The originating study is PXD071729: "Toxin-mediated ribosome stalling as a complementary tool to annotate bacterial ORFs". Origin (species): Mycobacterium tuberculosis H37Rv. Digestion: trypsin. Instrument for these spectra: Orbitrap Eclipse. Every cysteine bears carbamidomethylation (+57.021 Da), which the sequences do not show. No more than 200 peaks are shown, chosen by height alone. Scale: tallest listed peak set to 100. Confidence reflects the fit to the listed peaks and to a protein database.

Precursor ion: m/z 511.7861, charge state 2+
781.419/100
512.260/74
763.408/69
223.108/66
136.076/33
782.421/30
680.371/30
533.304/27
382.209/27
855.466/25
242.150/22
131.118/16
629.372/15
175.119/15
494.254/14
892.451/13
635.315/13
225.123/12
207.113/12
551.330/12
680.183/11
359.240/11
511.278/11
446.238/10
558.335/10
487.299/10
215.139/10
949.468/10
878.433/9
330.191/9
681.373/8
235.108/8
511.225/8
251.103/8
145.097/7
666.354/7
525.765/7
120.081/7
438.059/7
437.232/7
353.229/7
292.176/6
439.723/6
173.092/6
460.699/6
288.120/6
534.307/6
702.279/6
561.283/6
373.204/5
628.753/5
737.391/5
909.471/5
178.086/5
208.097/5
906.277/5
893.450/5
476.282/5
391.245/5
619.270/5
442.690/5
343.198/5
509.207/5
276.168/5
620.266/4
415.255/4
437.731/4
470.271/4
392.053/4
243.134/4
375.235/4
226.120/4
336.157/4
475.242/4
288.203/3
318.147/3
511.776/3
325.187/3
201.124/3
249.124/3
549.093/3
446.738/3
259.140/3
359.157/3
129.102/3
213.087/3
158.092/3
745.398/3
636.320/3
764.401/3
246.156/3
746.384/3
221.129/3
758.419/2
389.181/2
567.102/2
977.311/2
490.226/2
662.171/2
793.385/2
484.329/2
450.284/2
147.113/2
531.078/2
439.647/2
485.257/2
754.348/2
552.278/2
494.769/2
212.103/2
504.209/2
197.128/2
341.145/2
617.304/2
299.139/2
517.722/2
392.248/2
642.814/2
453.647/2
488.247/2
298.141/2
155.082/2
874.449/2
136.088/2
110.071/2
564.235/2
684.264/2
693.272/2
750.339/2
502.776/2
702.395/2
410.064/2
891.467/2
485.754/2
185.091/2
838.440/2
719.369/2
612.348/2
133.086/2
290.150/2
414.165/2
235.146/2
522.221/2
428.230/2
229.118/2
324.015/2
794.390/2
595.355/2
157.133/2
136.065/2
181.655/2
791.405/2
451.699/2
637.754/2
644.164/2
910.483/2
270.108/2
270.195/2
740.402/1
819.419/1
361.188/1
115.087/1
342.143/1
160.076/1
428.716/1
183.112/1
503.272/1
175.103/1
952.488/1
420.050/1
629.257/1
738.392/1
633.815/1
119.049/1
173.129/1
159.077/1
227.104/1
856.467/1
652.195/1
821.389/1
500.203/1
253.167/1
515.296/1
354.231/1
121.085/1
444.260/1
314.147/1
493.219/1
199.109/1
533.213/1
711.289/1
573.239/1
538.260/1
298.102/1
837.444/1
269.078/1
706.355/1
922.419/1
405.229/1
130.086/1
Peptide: LQTFGTVTR
Probability: 99%
PTMs: none | Chemical formula: C45H75N13O14 | Error: +2.0 ppm | Explained intensity: 36% | Backbone bonds with an ion: 8 of 8 | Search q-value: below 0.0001
Annotation: 120.081 = imm(F) | 121.085 = imm(F) isotope | 158.092 = y1-NH3 | 159.077 = internal GT | 173.129 = internal TV-CO | 175.119 = y1 | 183.112 = internal TV-H2O | 201.124 = internal TV | 221.129 = internal TF-CO | 225.123 = b2-NH3 | 242.150 = b2 | 249.124 = internal TF | 259.140 = y2-NH3 | 276.168 = y2 | 325.187 = b3-H2O | 343.198 = b3 | 375.235 = y3 | 382.209 = y7-H2O++ | 446.238 = y8-H2O++ | 446.738 = y8-H2O++ isotope | 476.282 = y4 | 502.776 = prec-H2O++ | 515.296 = y5-H2O | 533.304 = y5 | 534.307 = y5 isotope | 680.371 = y6 | 681.373 = y6 isotope | 763.408 = y7-H2O | 764.401 = y7-NH3 | 781.419 = y7 | 782.421 = y7 isotope | 891.467 = y8-H2O | 892.451 = y8-NH3 | 893.450 = y8-NH3 isotope | 909.471 = y8 | 910.483 = y8 isotope
Likely co-fragmented peptide: SYYATADPDTFRK [z=3] - 147.113 = y1 | 251.103 = b2 | 414.165 = b3 | 450.284 = y3 | 551.330 = y4 | 666.354 = y5 | 878.433 = y7 | 949.468 = y8